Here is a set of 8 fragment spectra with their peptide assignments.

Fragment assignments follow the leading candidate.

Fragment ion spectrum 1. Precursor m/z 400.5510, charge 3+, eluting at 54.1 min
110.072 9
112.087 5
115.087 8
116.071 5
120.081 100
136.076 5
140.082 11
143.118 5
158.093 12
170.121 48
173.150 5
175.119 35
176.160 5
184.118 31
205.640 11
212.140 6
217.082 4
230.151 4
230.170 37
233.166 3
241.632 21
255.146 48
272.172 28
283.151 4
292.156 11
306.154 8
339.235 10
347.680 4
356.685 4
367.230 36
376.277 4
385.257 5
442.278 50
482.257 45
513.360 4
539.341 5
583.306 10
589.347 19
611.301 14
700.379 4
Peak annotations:
mz,ion
175.12,y(1) +R
272.17,y(2) +P
385.26,y(3) +L
442.28,y(4) +G
589.35,y(5) +F
367.23,b(1) +(tmt)-H
184.12,b(1)^2
482.26,b(2) +D
241.63,b(2)^2
611.30,b(3) +E
306.15,b(3)^2
158.09,y(1)-17
255.15,y(2)-17
700.38,y(6)-18
339.24,a(1)
583.31,a(3)
110.07,Imm-H
112.09,Imm-R-17
120.08,Imm-F
230.17,whole tag
Proposed sequence: (tmt)-HDEFGLPR - 99%
Species: Drosophila melanogaster | Residues whose order the peaks leave open: none

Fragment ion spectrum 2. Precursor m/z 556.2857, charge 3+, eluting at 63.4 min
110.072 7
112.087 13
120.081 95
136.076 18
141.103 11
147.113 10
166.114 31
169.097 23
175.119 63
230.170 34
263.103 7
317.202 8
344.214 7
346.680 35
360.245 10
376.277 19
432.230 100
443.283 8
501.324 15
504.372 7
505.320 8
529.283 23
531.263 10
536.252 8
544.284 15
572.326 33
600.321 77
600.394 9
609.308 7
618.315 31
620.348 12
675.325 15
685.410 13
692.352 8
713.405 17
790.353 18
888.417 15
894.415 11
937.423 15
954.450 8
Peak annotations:
mz,ion
175.12,y(1) +R
166.11,y(2)^2 +R
692.35,y(5) +MTE
346.68,y(5)^2
954.45,y(7) +FD
618.32,y(10)^2 +PAI
317.20,b(1) +(tmt)-S
432.23,b(2) +D
529.28,b(3) +P
600.32,b(4) +A
713.41,b(5) +I
544.28,y(4)-17
675.33,y(5)-17
790.35,y(6)-17
937.42,y(7)-17
609.31,y(10)-18^2
572.33,a(4)
685.41,a(5)
141.10,int PA-28
169.10,int PA
263.10,int FD
112.09,Imm-R-17
120.08,Imm-F
230.17,whole tag
Proposed sequence: (tmt)-SDPAIFDMTERR - 99%
Species: Drosophila melanogaster | Residues whose order the peaks leave open: F6-D7, M8-E10

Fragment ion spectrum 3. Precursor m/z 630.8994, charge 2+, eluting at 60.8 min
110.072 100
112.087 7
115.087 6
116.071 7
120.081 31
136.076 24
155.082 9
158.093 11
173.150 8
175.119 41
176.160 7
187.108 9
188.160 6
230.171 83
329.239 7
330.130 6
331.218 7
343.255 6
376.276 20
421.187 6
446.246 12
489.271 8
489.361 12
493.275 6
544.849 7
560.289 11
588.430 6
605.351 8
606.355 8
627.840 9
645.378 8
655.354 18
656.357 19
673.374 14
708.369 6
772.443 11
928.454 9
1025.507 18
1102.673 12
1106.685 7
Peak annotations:
mz,ion
376.28,y(1) +K(tmt)
489.36,y(2) +L
588.43,y(3) +V
331.22,b(1) +(tmt)-T
446.25,b(2) +D
560.29,b(3) +N
673.37,b(4) +L
772.44,b(5) +V
645.38,a(4)
230.17,whole tag
Proposed sequence: (tmt)-TDNLVLK(tmt) - 99%
Residues whose order the peaks leave open: none

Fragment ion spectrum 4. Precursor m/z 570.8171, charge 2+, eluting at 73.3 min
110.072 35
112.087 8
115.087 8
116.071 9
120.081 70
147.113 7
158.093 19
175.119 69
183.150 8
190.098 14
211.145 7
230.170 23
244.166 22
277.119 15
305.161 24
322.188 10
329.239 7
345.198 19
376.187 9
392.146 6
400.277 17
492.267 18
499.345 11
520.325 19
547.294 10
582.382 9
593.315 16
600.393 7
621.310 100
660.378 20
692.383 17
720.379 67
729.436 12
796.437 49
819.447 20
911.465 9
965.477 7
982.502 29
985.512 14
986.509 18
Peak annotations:
mz,ion
175.12,y(1) +R
322.19,y(2) +F
520.33,y(4) +VV
796.44,y(6) +FE
345.20,b(1) +(tmt)-D
492.27,b(2) +F
621.31,b(3) +E
720.38,b(4) +V
819.45,b(5) +V
158.09,y(1)-17
305.16,y(2)-17
593.32,a(3)
692.38,a(4)
277.12,int FE
376.19,int FEV
112.09,Imm-R-17
120.08,Imm-F
230.17,whole tag
Proposed sequence: (tmt)-DFEVVFR - 99%
Residues whose order the peaks leave open: none

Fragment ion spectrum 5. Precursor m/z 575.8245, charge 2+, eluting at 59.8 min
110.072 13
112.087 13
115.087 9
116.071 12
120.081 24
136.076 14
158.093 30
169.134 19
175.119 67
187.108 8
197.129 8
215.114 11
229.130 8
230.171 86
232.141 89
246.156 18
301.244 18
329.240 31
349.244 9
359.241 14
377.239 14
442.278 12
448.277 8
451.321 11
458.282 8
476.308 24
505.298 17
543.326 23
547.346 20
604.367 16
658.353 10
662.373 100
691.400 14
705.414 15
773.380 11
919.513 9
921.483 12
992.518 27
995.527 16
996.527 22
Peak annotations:
mz,ion
175.12,y(1) +R
232.14,y(2) +G
377.24,b(1) +(tmt)-F
448.28,b(2) +A
505.30,b(3) +G
604.37,b(4) +V
705.41,b(5) +T
919.51,b(7) +VD
158.09,y(1)-17
215.11,y(2)-17
349.24,a(1)
112.09,Imm-R-17
120.08,Imm-F
230.17,whole tag
Proposed sequence: (tmt)-FAGVTVDGR - 99%
Residues whose order the peaks leave open: V6-D7

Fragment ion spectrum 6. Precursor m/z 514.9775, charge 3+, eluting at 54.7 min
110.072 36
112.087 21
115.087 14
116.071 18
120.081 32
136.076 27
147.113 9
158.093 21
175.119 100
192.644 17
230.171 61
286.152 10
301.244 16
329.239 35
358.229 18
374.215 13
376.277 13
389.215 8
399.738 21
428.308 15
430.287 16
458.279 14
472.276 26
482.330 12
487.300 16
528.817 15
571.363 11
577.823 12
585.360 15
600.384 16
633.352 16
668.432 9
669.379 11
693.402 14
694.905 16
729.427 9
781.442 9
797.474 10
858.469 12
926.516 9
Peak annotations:
mz,ion
175.12,y(1) +R
374.22,y(3) +AQ
487.30,y(4) +L
600.38,y(5) +L
729.43,y(6) +E
858.47,y(7) +E
329.24,b(1) +(tmt)-V
428.31,b(2) +V
472.28,b(6)^2
528.82,b(7)^2 +L
585.36,b(8)^2 +L
158.09,y(1)-17
286.15,y(2)-17
668.43,b(4)-17
797.47,b(5)-17
926.52,b(6)-17
301.24,a(1)
112.09,Imm-R-17
230.17,whole tag
Proposed sequence: (tmt)-VVTREELLAQR - 99%
Residues whose order the peaks leave open: T3-R4, A9-Q10

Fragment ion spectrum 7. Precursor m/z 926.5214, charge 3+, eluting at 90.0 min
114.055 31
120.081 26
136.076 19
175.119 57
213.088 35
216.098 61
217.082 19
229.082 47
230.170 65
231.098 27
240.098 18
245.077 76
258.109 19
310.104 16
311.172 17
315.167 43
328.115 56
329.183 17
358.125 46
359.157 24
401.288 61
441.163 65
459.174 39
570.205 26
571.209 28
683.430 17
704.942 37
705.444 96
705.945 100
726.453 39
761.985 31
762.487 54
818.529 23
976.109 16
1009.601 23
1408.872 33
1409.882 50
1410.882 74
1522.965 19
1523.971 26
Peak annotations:
mz,ion
175.12,y(1) +R
401.29,y(3) +LI
726.45,y(6) +PLD
1408.87,y(10)
704.94,y(10)^2
114.06,b(1) +(ac)-A
229.08,b(2) +D
358.13,b(3) +E
459.17,b(4) +T
441.16,b(4)-18
570.21,b(5)-18
311.17,int QLS-18
315.17,int SQV
329.18,int QLS
359.16,int TEQ
683.43,int PVK(tmt)E
230.17,whole tag
1409.88,y(10) isotope
1410.88,y(10) 2nd isotope
Proposed sequence: (ac)-ADETEQLSQVILPVK(tmt)EPLDLIR - 90%
Species: Drosophila melanogaster | Residues whose order the peaks leave open: E5-L12, P13-E16, P17-D19

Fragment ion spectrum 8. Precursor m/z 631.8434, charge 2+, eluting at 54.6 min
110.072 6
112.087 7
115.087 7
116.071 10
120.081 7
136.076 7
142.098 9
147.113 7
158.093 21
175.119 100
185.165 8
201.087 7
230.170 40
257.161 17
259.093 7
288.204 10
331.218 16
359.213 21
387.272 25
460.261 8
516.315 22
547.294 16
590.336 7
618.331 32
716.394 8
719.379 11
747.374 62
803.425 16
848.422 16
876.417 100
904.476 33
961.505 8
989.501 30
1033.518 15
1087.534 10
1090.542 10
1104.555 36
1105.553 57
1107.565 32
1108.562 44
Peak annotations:
mz,ion
175.12,y(1) +R
387.27,y(3) +LV
516.32,y(4) +E
716.39,y(6) +AE
803.43,y(7) +S
904.48,y(8) +T
359.21,b(1) +(tmt)-E
460.26,b(2) +T
547.29,b(3) +S
618.33,b(4) +A
747.37,b(5) +E
876.42,b(6) +E
989.50,b(7) +L
158.09,y(1)-17
257.16,y(2)-17
331.22,a(1)
590.34,a(4)
719.38,a(5)
848.42,a(6)
961.51,a(7)
201.09,int AE
259.09,int EE
112.09,Imm-R-17
230.17,whole tag
Proposed sequence: (tmt)-ETSAEELVR - 99%
Species: Drosophila melanogaster | Residues whose order the peaks leave open: none

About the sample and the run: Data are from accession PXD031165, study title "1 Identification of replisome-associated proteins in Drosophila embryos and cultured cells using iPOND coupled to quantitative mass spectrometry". Material from Drosophila melanogaster was analysed. Recorded for this sample: extract: iPOND streptavidin pull-down of EdU-labelled nascent chromatin; multiplexed conditions: EdU pulse and thymidine chase replicates. Peptides were produced with trypsin as the protease. The experiment used HCD for fragmentation.